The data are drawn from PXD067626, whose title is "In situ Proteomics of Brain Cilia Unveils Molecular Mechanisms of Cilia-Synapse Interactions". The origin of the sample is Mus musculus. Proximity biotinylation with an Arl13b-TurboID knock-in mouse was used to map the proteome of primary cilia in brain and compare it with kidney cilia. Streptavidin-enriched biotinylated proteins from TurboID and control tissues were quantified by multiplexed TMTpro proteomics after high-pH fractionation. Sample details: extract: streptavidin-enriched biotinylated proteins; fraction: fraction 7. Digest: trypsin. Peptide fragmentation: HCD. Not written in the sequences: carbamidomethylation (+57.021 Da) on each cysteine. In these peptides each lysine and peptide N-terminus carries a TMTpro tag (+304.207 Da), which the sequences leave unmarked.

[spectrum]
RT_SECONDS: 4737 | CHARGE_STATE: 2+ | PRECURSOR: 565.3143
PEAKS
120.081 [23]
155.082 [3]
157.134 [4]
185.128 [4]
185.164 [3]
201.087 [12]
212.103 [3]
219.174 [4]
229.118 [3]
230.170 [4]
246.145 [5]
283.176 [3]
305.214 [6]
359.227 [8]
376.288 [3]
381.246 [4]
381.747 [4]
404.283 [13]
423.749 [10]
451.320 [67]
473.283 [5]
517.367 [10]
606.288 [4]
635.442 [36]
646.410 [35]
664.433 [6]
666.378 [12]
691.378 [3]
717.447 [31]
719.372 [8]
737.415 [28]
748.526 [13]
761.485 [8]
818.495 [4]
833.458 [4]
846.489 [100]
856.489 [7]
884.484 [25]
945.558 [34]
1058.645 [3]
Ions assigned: y2 (246.145), b1 (404.283), b3 (666.378), b4 (737.415), b5 (884.484), y2-NH3 (229.118), a1 (376.288), a5 (856.489), Imm-F (120.081), cleaved tag (305.214)
Sequence: VFDAFLN
Confidence: probable
Next best: -
Molecular formula: C48[13C]7H81N9[15N]2O14; Calculated monoisotopic mass: 1128.6140 Da; Intensity explained: 22%; Bonds covered: 4 of 6; Source protein: Phosphatidylinositol 4-kinase alpha (Pi4ka, E9Q3L2); Residues: 946-952; Protein's organism: Mus musculus; Termini: one end was not made by the enzyme; Order not shown by the fragments: F2-D3, L6-N7